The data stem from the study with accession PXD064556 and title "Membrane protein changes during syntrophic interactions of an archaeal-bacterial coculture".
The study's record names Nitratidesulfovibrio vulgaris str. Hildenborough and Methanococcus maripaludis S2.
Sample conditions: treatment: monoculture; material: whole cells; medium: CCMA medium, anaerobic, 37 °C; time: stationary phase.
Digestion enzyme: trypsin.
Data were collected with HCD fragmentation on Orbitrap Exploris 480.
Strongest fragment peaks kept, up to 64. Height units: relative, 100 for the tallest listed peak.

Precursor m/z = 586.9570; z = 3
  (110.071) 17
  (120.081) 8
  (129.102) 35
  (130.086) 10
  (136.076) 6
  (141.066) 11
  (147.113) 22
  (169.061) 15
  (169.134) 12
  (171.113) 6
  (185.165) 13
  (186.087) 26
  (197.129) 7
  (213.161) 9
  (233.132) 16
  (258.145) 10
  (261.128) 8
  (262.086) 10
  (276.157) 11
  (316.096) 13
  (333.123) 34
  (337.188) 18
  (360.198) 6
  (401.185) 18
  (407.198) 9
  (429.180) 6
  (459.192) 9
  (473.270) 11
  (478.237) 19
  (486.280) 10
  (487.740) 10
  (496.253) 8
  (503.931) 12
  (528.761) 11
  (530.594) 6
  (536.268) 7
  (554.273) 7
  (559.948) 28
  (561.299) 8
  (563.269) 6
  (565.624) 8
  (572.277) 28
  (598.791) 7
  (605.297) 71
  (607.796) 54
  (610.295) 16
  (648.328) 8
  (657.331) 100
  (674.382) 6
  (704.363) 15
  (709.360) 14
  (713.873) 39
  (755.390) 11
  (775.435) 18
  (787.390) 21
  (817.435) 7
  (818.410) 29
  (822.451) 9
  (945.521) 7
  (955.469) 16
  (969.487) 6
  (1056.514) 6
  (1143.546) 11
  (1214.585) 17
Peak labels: {"y12++": 657.33, "y5+": 605.30, "y11++": 607.80, "y13++": 713.87, "y1-H2O+": 129.10, "b3+": 333.12, "y7+": 818.41, "y10++": 572.28, "b2+": 186.09, "y1+": 147.11, "y14++": 787.39, "y8++": 478.24, "y11+": 1214.59, "Imm-H": 110.07, "internal M[Oxidation]I-CO": 233.13, "y8+": 955.47, "y6+": 704.36, "b2-NH3+": 169.06, "internal IV-CO": 185.17, "b3-NH3+": 316.10, "internal VP-CO": 169.13, "y9++": 528.76, "y14-CH4SO++": 755.39, "y2+": 276.16, "y10+": 1143.55, "y2-H2O+": 258.15, "y1-NH3+": 130.09, "internal NM[Oxidation]": 262.09, "internal IV": 213.16, "y3+": 407.20, "internal PTME": 459.19, "internal M[Oxidation]I": 261.13, "y12-H2O++": 648.33, "precursor-CH4SO+++": 565.62, "internal VP": 197.13, "y11-H2O++": 598.79, "y9+": 1056.51, "y10-H2O++": 563.27, "internal M[Oxidation]IV": 360.20, "internal VA": 171.11, "b4-NH3+": 429.18}
Hits: {"ANM[Oxidation]IVASTHNVPTMEK": "99%"}
Modifications: oxidation on M3
Cleavages seen: 13 of 15
Order not shown by the fragments: A1-N2, P12-T13